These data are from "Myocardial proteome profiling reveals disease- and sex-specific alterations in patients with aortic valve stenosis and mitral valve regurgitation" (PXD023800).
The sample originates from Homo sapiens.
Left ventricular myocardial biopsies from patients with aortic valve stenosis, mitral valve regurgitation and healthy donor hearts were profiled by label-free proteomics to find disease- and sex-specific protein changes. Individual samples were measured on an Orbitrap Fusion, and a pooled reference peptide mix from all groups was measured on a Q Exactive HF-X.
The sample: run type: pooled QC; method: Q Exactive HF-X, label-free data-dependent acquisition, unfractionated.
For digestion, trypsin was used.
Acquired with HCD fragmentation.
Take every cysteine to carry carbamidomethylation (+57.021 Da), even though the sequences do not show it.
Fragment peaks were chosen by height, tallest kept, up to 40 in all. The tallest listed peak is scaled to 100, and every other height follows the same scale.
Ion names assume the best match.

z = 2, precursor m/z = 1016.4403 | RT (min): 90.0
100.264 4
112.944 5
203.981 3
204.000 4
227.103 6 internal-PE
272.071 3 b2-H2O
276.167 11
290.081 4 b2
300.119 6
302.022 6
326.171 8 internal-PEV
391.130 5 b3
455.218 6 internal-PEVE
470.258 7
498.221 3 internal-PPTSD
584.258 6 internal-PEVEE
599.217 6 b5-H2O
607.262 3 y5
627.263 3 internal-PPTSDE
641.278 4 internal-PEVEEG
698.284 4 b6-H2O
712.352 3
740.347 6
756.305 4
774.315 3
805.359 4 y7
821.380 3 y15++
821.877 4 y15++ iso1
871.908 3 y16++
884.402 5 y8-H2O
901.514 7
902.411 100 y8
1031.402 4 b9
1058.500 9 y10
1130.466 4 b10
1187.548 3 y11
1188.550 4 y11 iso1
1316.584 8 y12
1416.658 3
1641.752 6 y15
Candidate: ECTPEVEEGVPPTSDEEK
Assignment confidence: confident, 99%
Mods: only the fixed ones; Elemental formula: C83H130N20O37S; Calculated mass: 2030.8626 Da; Explained intensity: 75%; Cleavages seen: 9 of 17; Protein match: Small muscular protein (SMPX, Q9UHP9); Protein positions: 37-54; Taxon: Homo sapiens; Order not shown by the fragments: E1-C2, P4-V6, P12-T13, S14-K18